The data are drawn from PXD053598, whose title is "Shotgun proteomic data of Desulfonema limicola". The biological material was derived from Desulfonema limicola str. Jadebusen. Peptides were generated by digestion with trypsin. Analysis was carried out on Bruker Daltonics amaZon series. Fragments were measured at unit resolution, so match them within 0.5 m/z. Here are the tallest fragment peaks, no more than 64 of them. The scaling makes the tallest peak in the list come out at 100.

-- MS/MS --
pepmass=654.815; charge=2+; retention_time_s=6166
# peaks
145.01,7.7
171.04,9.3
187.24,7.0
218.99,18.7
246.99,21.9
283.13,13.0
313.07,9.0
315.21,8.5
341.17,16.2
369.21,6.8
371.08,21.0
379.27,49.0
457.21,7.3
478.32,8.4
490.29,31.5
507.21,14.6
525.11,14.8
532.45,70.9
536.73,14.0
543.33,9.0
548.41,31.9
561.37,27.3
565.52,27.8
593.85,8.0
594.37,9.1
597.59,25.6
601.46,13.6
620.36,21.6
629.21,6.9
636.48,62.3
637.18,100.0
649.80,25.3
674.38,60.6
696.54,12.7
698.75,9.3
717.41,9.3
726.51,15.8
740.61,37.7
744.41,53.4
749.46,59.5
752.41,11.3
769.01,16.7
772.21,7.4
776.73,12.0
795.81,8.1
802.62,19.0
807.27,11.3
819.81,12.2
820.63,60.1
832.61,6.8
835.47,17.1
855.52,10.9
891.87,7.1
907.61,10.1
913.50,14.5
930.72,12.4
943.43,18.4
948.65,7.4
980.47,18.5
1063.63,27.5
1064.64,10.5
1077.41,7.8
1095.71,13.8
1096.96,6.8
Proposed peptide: DMNGAALASVTMK
Estimated confidence: 0.99
Molecular formula: C53H93N15O19S2
Calculated mass: 1307.6214 Da
Intensity explained: 33%
Backbone bonds with an ion: 9 of 12
Protein match: Acetyl-CoA acetyltransferase (thlA, A0A975BBB3)
Neutral mass: 1307.615 Da
Stretches of unproven order: G4-A5, T11-K13
Peak annotations: y3 +TMK at 379.27, y4 +V at 478.32, y5 +S at 565.52, y6 +A at 636.48, y7 +L at 749.46, y8 +A at 820.63, y10 +GA at 948.65, y12^2 +MN at 597.59, b2 +DM at 246.99, b8 at 744.41, b6-NH3 at 543.33, b8-H2O at 726.51, b10-NH3 at 913.50, a2 at 218.99